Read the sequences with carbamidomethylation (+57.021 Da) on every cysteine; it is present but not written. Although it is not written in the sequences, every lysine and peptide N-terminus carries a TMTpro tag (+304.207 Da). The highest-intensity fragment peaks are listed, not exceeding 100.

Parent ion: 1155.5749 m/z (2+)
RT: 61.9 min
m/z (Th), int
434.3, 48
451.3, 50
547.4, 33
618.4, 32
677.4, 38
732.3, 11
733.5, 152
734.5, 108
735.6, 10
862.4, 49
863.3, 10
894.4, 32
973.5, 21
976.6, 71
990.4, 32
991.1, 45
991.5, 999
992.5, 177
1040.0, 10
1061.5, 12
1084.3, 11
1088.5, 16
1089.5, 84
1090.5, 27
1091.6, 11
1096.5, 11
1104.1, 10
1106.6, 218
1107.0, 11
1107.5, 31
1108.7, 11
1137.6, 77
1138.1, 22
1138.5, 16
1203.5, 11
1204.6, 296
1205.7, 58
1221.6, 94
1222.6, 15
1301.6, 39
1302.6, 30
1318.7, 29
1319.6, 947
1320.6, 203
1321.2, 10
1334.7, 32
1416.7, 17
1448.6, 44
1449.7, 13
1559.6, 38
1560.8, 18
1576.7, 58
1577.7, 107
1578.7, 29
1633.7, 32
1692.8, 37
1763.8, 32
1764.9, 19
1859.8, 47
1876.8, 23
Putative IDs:
  EIADENIDDPCGPEK, 99%
Mods: only the fixed ones | Chemical formula: C85[13C]14H158N20[15N]4O36S | Theoretical neutral mass: 2309.1342 Da | Share of listed intensity explained: 86% | Protein match: Putative integrin-like protein (KY5_0175c, A0A291Q101) | Protein positions: 289-303 | Species: Streptomyces formicae
Annotated peaks:
451.3 y1
677.4 y3
894.4 y5
991.5 y6
1106.6 y7
1221.6 y8
1334.7 y9
1448.6 y10
1577.7 y11
1692.8 y12
1763.8 y13
1876.8 y14
547.4 b2
618.4 b3
733.5 b4
862.4 b5
976.6 b6
1089.5 b7
1204.6 b8
1319.6 b9
1416.7 b10
1576.7 b11
1633.7 b12
973.5 y6-H2O
1088.5 y7-H2O
1301.6 b9-H2O
863.3 b5 iso1
992.5 y6 iso1
1090.5 b7 iso1
1205.7 b8 iso1
1222.6 y8 iso1
1320.6 b9 iso1
1449.7 y10 iso1
1578.7 y11 iso1
1764.9 y13 iso1

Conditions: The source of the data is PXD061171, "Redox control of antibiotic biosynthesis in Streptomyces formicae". Sampled organism(s): Streptomyces formicae. The enzyme used for digestion was trypsin. Acquisition details: instrument Orbitrap Eclipse, fragmentation CID. MS2 resolution: low (0.5 m/z tolerance).